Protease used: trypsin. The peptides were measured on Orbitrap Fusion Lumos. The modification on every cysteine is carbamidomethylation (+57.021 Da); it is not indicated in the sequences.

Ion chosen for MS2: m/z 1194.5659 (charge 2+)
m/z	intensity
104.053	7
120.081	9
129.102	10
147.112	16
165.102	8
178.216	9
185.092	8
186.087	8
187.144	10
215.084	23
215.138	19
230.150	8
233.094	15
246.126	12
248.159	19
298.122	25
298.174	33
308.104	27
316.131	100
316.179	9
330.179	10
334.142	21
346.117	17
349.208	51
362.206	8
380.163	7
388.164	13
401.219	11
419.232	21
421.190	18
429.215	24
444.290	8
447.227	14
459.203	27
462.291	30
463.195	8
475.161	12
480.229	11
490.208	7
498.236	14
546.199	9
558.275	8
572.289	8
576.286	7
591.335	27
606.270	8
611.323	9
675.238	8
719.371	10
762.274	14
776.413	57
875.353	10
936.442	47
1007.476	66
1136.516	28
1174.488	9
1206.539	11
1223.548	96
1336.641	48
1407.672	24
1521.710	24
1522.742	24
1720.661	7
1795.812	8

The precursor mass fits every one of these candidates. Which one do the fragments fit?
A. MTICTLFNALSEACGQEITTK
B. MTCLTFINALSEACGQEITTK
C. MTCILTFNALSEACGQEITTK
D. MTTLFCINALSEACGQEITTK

Chosen: D (MTTLFCINALSEACGQEITTK).

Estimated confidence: 0.99
Matched peaks: y1 = 147.112 | y2 = 248.159 | y3 = 349.208 | y4 = 462.291 | y5 = 591.335 | y7 = 776.413 | y8 = 936.442 | y9 = 1007.476 | y10 = 1136.516 | y11 = 1223.548 | y12 = 1336.641 | y13 = 1407.672 | y14 = 1521.710 | b2 = 233.094 | b3 = 334.142 | b4 = 447.227 | y1-H2O = 129.102 | y2-H2O = 230.150 | y11-NH3 = 1206.539 | b2-H2O = 215.084 | b3-H2O = 316.131 | b4-H2O = 429.215 | b5-H2O = 576.286 | a4 = 419.232 | NA internal = 186.087 | TL-CO internal = 187.144 | TL internal = 215.138 | FC internal = 308.104 | CGQ internal = 346.117 | TLF internal = 362.206 | CIN internal = 388.164 | LFC internal = 421.190 | CINA internal = 459.203 | CGQE internal = 475.161 | M immonium = 104.053 | F immonium = 120.081